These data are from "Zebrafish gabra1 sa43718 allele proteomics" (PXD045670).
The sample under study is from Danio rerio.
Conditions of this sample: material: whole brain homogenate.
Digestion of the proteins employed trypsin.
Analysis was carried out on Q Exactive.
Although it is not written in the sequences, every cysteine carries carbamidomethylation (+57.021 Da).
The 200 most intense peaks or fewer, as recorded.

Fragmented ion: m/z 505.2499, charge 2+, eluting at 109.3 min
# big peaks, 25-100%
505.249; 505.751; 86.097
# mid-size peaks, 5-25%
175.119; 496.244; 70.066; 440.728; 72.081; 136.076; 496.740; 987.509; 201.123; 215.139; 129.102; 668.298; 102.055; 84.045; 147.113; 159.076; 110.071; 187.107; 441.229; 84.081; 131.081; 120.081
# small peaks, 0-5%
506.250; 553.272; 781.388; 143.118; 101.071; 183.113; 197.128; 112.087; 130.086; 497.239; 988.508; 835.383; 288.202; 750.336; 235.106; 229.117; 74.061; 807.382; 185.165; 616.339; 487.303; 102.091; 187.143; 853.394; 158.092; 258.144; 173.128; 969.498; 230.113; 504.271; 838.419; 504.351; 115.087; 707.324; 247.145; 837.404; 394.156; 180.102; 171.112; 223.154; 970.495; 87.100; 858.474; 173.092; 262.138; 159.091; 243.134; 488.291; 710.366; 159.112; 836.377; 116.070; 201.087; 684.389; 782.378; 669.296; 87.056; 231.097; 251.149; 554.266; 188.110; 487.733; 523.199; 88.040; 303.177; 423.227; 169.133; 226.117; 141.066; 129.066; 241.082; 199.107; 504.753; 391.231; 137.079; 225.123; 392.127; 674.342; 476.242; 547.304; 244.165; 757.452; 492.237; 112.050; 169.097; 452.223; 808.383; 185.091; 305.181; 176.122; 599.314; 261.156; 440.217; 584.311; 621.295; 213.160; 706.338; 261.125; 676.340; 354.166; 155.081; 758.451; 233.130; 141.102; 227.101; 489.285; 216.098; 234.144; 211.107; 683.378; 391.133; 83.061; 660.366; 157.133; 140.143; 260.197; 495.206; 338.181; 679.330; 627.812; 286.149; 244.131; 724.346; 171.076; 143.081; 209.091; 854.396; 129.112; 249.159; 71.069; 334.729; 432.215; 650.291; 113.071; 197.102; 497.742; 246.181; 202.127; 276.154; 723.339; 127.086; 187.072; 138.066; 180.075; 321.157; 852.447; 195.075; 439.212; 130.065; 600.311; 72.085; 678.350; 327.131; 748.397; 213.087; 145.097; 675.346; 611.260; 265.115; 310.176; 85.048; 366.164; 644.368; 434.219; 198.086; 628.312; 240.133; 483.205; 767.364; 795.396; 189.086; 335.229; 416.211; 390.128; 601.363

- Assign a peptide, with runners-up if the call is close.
  EVIDTNYR (very strong)

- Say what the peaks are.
  V immonium = 72.081, T immonium = 74.061, E-18 immonium = 84.045, E-18 immonium 13C = 85.048, L/I immonium = 86.097, N immonium = 87.056, L/I immonium 13C = 87.100, D immonium = 88.040, a1 = 102.055, R-17 immonium = 112.087, R immonium = 129.112, Y immonium = 136.076, Y immonium 13C = 137.079, y1-17 = 158.092, y1 = 175.119, y1 13C = 176.122, a2 = 201.123, a2 13C = 202.127, b2-18 = 211.107, b2 = 229.117, y2-17 = 321.157, y2 = 338.181, y7-17(2+) = 432.215, b4-18 = 439.212, y7(2+) = 440.728, y7(2+) 13C = 441.229, y3 = 452.223, precursor-18(2+) = 496.244, precursor(2+) = 505.249, precursor(2+) 13C = 505.751, precursor(2+) 13C2 = 506.250, y4 = 553.272, y5-18 = 650.291, y5 = 668.298, y5 13C = 669.296, y6 = 781.388, a7 = 807.382, a7 13C = 808.383, b7 = 835.383

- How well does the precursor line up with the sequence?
  Calc. m/z 505.2511, error -2.4 ppm.

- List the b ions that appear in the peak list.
  b2 and b7.

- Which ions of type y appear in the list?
  y1, y2, y3, y4, y5, y6 and y7.

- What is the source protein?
  Protein canopy homolog 3 (cnpy3, A3KNS2), residues 54 to 61.